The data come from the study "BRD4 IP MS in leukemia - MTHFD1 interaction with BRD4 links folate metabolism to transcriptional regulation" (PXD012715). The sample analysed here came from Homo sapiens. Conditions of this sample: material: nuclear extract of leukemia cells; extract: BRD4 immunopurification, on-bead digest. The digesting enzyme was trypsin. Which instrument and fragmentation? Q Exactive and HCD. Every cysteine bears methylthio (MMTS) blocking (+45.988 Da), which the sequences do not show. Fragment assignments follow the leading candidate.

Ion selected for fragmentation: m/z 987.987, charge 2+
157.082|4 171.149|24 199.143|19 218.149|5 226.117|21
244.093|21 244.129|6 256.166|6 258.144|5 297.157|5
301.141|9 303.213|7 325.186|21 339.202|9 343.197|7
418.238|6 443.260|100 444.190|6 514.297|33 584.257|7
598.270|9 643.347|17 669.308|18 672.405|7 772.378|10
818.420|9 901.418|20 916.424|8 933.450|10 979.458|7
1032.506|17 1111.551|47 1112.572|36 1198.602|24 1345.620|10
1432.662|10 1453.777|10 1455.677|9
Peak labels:
218.149 y2+
443.260 y4+
514.297 y5+
643.347 y6+
772.378 y7+
901.418 y8+
1111.551 y10+
1198.602 y11+
1345.620 y12+
1432.662 y13+
199.143 b2+
256.166 b3+
343.197 b4+
325.186 b4-H2O+
171.149 a2+
979.458 prec-NH3++
226.117 int(PQ)
244.129 int(VGS)
258.144 int(GSL)
297.157 int(APQ)
598.270 int(PLEEE)
669.308 int(PLEEEA)
Best match: VVGSLSSM[Oxidation]SPLEEEAPQAK, 99%
Formula: C83H139N21O32S | Cleavages seen: 13 of 18 | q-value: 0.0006 | From protein: Symplekin (SYMPK, Q92797) | Specificity: one end was not made by the enzyme | Order taken from the database: L5-S6, P10-L11, P16-Q17, A18-K19